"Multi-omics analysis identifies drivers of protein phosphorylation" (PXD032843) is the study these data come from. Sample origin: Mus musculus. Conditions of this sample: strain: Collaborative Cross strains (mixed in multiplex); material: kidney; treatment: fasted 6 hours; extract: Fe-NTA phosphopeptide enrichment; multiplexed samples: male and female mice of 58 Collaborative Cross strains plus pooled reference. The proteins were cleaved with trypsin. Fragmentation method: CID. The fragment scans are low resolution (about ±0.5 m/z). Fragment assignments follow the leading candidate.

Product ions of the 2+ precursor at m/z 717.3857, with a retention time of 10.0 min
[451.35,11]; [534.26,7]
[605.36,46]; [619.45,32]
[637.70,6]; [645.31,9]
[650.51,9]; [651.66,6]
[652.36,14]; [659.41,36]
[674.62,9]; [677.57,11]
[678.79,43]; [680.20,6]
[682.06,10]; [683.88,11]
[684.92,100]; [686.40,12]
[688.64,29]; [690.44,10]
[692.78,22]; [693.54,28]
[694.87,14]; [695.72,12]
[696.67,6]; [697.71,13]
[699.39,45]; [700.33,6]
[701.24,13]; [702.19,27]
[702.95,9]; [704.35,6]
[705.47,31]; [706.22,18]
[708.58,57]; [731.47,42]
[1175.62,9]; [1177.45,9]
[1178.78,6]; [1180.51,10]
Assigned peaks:
- 451.35: y1+
- 534.26: b3+
- 605.36: y3+ or b4+
- 731.47: y5-H3PO4+ or b6-H3PO4+
- 708.58: parent-H2O++
Call: (tmtpro)-SAAAGS(ph)PGK(tmtpro) [0.85]; (tmtpro)-S(ph)AAAGSPGK(tmtpro) [0.15]
Localization is not certain.
Chemical formula: C46[13C]14H103N12[15N]4O21P | Calculated monoisotopic mass: 1432.7572 Da | Error: -0.3 ppm | Cleavages seen: 2 of 8 | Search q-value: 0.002 | Protein match: Pericentrin (Pcnt, P48725) | Stretches of unproven order: S1-A3, A4-G8